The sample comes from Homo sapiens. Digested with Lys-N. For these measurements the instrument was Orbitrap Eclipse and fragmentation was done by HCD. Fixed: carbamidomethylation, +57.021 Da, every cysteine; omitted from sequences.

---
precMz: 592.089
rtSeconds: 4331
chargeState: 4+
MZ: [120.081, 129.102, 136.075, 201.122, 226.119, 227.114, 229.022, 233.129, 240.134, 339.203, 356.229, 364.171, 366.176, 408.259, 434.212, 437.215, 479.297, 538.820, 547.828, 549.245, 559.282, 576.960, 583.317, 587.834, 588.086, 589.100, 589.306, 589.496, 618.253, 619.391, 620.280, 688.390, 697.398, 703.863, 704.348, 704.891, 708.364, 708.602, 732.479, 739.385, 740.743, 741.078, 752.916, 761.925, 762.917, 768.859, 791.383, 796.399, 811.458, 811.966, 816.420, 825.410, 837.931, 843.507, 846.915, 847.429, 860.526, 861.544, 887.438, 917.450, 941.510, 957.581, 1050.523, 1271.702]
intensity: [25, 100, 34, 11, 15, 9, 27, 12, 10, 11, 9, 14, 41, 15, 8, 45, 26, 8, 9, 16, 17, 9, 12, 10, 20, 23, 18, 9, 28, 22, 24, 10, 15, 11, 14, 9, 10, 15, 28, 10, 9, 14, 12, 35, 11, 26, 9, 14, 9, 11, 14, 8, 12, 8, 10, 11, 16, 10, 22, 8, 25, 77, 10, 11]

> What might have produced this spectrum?
KQVKPYVEEGLHPQIIIRAF
Confidence in the match: very high, 99%

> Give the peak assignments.
120.081	b2-H2O++
136.075	imm. Y
240.134	b2-NH3+
339.203	b3-NH3+
356.229	b3+
437.215	internal EGLH
479.297	y8++
547.828	y9++
587.834	precursor-NH3++++
588.086	precursor-NH3++++ 13C
619.391	y5+
688.390	y12-H2O++
697.398	y12++
704.891	b12++
732.479	y6+
752.916	y13-H2O++
761.925	y13++
811.458	y14++
811.966	y14++ 13C
843.507	b7+
860.526	y7+
941.510	y16++
957.581	y8+
1271.702	b11+

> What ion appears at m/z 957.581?
The peak at m/z 957.581 comes from y8+, that is, the last 8 residues (PQIIIRAF), charge 1+.

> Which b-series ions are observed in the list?
b3, b7, b11 and b12.

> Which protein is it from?
T-complex protein 1 subunit eta (CCT7, Q99832), residues 106 to 125.

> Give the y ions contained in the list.
y5, y6, y7, y8, y9, y12, y13, y14 and y16.